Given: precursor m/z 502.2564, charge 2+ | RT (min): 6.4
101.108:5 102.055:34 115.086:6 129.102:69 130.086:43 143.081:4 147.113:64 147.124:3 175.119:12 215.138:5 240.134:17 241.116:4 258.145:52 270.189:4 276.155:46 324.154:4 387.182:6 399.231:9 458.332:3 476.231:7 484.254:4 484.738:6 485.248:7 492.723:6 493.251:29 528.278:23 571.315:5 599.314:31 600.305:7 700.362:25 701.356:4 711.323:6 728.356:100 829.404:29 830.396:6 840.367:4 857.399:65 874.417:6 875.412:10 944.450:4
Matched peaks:
m/z 728.36: b6
m/z 129.10: y1-H2O
m/z 857.40: b7
m/z 147.11: y1
m/z 258.15: y2-H2O
m/z 276.16: y2
m/z 130.09: y1-NH3
m/z 102.06: E immonium
m/z 599.31: b5
m/z 829.40: a7
m/z 493.25: parent-H2O^2
m/z 700.36: a6
m/z 528.28: b4
m/z 399.23: b3
m/z 476.23: y4
m/z 711.32: b6-NH3
m/z 101.11: K immonium
m/z 571.32: a5
m/z 840.37: b7-NH3
m/z 270.19: b2
Proposed sequence: RLEEAEEK
Probability: 99%
PTMs: none
Formula: C41H70N12O17
Mass error: +0.1 ppm
Intensity explained: 84%
Bond coverage: 6 of 7
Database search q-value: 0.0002
Observed mass: 1002.498 Da

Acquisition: Sample: Marchantia polymorpha. Digestion was done with trypsin. Recorded with HCD fragmentation (instrument: Q Exactive Plus).